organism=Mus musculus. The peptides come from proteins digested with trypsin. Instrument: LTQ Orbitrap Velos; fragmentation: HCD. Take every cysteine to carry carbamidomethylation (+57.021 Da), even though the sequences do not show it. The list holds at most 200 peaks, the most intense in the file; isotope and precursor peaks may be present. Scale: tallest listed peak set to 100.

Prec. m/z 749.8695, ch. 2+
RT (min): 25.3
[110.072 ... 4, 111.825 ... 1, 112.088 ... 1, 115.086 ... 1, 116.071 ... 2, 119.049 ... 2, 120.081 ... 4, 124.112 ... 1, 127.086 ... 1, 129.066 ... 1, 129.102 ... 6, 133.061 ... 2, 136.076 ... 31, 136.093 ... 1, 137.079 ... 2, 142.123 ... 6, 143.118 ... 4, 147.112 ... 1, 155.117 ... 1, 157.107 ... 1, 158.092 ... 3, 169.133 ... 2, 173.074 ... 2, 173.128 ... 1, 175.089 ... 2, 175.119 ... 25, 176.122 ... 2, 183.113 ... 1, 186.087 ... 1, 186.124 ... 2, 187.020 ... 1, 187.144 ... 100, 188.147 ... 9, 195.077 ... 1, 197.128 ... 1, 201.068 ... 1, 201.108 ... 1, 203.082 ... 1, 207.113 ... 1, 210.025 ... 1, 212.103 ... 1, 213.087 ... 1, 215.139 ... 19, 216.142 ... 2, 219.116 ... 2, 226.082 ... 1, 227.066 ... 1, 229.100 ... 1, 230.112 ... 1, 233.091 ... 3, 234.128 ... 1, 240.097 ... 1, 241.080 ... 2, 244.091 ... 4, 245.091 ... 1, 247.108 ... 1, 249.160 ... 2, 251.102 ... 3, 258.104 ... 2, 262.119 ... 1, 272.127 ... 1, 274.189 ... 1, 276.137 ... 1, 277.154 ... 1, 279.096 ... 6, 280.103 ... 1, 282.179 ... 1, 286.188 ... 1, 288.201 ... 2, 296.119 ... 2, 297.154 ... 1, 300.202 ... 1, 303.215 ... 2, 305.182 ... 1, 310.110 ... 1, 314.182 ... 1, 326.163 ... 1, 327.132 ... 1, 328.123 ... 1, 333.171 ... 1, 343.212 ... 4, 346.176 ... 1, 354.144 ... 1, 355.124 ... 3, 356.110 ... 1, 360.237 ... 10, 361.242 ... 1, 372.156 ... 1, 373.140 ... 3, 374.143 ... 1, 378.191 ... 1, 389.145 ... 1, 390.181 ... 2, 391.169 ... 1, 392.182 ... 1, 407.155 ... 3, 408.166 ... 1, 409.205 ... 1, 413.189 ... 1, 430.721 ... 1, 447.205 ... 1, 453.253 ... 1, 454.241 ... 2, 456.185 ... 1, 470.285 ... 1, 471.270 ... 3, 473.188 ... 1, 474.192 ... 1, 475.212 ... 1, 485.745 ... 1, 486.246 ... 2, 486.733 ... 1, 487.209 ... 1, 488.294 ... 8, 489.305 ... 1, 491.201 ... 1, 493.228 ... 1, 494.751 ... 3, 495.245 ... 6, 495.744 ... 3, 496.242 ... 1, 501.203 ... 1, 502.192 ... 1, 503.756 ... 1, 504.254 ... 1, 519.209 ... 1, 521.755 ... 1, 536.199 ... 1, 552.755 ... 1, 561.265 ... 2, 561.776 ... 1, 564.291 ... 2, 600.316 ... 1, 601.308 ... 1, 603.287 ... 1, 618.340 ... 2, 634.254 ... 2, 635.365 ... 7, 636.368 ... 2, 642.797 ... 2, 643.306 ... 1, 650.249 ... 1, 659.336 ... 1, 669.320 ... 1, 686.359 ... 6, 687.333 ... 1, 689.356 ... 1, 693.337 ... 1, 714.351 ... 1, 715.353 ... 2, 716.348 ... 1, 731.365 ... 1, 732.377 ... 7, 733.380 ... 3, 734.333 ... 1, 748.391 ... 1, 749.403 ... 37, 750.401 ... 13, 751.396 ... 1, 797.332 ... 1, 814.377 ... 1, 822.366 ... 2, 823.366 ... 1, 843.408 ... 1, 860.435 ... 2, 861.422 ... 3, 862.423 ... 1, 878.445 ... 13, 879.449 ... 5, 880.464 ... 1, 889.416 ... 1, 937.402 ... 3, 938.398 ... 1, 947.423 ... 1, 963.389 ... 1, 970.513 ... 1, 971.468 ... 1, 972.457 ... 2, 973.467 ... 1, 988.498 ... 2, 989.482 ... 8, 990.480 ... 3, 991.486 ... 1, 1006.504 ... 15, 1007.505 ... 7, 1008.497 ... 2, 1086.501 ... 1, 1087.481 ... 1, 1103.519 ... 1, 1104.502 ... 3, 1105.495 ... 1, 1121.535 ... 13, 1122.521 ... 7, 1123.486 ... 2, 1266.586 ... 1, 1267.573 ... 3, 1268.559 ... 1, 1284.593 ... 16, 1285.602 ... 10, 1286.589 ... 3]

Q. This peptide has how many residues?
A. It contains 12 residues.

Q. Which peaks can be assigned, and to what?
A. 112.088 (R-NH3 immonium), 120.081 (F immonium), 136.076 (Y immonium), 137.079 (Y immonium isotope), 157.107 (y1-H2O+), 158.092 (y1-NH3+), 175.119 (y1+), 176.122 (y1+ isotope), 186.087 (internal QG), 186.124 (internal GK), 187.144 (a2+), 188.147 (a2+ isotope), 197.128 (b2-H2O+), 215.139 (b2+), 216.142 (b2+ isotope), 244.091 (internal DQ), 249.160 (internal IY-CO), 251.102 (internal YD-CO), 262.119 (internal NF), 277.154 (internal IY), 279.096 (internal YD), 286.188 (y2-NH3+), 303.215 (y2+), 314.182 (internal QGK), 343.212 (y3-NH3+), 360.237 (y3+), 361.242 (y3+ isotope), 392.182 (internal IYD), 407.155 (internal YDQ), 430.721 (y7-H2O++), 470.285 (y4-H2O+), 471.270 (y4-NH3+), 488.294 (y4+), 493.228 (b4+), 494.751 (y8-H2O++), 495.245 (y8-NH3++), 495.744 (y8-NH3++ isotope), 496.242 (y8-NH3++ 2nd isotope), 503.756 (y8++), 504.254 (y8++ isotope), 536.199 (internal YDQE), 552.755 (y9-NH3++), 561.265 (y9++), 618.340 (y5-NH3+), 635.365 (y5+), 636.368 (y5+ isotope), 642.797 (y10++), 732.377 (y6-NH3+), 733.380 (y6-NH3+ isotope), 860.435 (y7-H2O+), 861.422 (y7-NH3+), 862.423 (y7-NH3+ isotope), 878.445 (y7+), 879.449 (y7+ isotope), 988.498 (y8-H2O+), 989.482 (y8-NH3+), 990.480 (y8-NH3+ isotope), 991.486 (y8-NH3+ 2nd isotope), 1006.504 (y8+), 1007.505 (y8+ isotope), 1103.519 (y9-H2O+), 1104.502 (y9-NH3+), 1121.535 (y9+), 1266.586 (y10-H2O+), 1267.573 (y10-NH3+), 1284.593 (y10+), 1285.602 (y10+ isotope)

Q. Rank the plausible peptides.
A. TIYDQENFQGKR [confident]

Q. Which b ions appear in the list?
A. b2 and b4.